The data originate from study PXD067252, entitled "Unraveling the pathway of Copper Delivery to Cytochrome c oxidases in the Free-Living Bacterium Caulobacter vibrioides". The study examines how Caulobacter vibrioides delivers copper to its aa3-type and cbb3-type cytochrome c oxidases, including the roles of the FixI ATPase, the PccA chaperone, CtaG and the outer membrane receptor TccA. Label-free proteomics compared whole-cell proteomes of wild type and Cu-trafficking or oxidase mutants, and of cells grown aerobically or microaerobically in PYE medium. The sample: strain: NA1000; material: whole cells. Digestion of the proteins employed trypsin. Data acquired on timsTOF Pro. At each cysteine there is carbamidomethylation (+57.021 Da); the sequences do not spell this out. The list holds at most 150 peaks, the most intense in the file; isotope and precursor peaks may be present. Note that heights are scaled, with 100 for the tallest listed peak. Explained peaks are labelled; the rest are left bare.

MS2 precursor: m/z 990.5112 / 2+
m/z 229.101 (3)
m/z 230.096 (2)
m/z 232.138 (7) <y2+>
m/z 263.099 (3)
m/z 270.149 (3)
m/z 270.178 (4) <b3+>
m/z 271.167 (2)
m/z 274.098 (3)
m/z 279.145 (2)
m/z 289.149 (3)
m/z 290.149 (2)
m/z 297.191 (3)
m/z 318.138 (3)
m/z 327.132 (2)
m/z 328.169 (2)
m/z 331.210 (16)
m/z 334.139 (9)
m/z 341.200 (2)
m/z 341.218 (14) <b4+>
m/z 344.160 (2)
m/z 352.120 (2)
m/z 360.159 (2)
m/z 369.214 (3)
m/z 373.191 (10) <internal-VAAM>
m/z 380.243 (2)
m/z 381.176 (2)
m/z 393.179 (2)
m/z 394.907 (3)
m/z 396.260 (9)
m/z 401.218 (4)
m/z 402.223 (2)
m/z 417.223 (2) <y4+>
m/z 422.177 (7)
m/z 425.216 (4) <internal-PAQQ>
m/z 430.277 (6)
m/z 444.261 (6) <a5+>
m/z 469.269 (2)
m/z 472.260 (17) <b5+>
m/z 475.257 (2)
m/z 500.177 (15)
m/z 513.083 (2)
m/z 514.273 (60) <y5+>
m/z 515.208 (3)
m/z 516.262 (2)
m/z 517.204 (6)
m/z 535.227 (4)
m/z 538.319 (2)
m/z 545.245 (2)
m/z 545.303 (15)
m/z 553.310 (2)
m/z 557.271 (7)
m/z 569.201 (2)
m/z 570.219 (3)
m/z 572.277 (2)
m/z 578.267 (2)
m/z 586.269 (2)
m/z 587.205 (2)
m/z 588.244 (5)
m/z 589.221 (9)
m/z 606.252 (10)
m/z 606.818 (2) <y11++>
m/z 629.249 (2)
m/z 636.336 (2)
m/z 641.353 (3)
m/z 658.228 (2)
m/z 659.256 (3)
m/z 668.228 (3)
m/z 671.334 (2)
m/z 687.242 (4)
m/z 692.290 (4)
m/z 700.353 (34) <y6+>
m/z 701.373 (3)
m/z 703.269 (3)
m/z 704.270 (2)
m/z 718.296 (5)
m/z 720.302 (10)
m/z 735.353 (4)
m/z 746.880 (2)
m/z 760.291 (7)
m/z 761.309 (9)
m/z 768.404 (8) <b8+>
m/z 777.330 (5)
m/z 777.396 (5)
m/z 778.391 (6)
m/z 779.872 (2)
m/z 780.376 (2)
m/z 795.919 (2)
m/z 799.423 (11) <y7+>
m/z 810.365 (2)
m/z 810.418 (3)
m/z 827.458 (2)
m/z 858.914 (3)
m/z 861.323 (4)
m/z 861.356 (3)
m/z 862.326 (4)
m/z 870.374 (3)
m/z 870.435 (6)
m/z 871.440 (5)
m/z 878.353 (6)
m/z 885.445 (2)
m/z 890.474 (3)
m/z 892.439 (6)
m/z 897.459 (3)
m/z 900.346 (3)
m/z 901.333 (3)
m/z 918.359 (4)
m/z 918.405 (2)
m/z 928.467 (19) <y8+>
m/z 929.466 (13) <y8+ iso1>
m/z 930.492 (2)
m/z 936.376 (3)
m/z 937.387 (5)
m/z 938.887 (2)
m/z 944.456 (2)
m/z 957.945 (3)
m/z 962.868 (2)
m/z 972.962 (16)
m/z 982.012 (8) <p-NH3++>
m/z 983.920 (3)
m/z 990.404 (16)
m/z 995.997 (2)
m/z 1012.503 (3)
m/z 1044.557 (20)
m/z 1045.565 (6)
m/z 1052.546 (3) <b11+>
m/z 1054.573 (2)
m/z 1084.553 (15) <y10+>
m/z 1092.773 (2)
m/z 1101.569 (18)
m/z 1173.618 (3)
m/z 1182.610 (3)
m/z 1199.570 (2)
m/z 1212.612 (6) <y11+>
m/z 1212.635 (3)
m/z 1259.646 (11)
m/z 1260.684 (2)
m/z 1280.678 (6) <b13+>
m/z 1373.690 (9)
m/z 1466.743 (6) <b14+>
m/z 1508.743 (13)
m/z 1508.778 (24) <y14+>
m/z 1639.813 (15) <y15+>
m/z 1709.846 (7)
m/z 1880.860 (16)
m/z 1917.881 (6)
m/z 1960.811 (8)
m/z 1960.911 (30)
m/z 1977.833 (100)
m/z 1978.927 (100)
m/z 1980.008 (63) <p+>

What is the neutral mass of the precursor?
Subtract 1.00728 from the m/z and multiply the result by 2: 1979.008 Da.

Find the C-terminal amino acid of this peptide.
Arginine, R.

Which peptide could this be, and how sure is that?
VVAAMPAQQGVEVWPQGGR
Conf.: very high
Other possibilities: none

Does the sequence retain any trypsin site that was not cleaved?
None present.

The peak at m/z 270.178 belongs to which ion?
Peak m/z 270.178 -> b3+: the first 3 residues (VVA), charge 1+.

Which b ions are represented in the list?
b3, b4, b5, b8, b11, b13 and b14.